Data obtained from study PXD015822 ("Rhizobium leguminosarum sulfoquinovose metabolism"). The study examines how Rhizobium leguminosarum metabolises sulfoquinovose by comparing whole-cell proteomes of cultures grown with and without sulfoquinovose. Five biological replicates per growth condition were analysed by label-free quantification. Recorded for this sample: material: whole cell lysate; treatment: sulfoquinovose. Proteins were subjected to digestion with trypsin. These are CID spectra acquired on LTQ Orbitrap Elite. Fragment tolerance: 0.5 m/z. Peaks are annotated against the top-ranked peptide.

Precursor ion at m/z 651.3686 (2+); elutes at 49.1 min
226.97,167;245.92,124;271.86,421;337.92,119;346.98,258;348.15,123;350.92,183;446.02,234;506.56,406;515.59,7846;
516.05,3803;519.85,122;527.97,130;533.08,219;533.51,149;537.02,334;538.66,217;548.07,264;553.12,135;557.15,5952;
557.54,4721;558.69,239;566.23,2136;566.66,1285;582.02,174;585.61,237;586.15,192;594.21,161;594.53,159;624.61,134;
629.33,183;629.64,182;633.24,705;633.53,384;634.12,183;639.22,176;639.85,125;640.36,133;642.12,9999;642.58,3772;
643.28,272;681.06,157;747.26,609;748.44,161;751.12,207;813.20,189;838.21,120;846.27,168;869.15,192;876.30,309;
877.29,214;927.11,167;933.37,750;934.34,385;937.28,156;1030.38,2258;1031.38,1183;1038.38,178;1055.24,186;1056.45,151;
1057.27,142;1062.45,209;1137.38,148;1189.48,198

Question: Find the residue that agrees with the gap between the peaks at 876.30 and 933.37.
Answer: A residue mass of 57.02, that of glycine (G), matches the observed gap of 57.07.

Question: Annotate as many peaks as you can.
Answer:
| m/z | ion |
|---|---|
| 346.98 | y3 |
| 446.02 | y4 |
| 533.08 | y5 |
| 747.26 | y7 |
| 876.30 | y8 |
| 933.37 | y9 |
| 1030.38 | y10 |
| 515.59 | y10^2+ |
| 566.23 | y11^2+ |
| 271.86 | b3 |
| 557.15 | y11-18^2+ |
| 585.61 | y12-18^2+ |
| 537.02 | b6-18 |
| 751.12 | b8-18 |
| 642.12 | precursor-18^2+ |
| 748.44 | y7 13C |
| 877.29 | y8 13C |
| 934.34 | y9 13C |
| 1031.38 | y10 13C |

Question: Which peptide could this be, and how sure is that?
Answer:
- IGTPGETLSVTVK [0.99]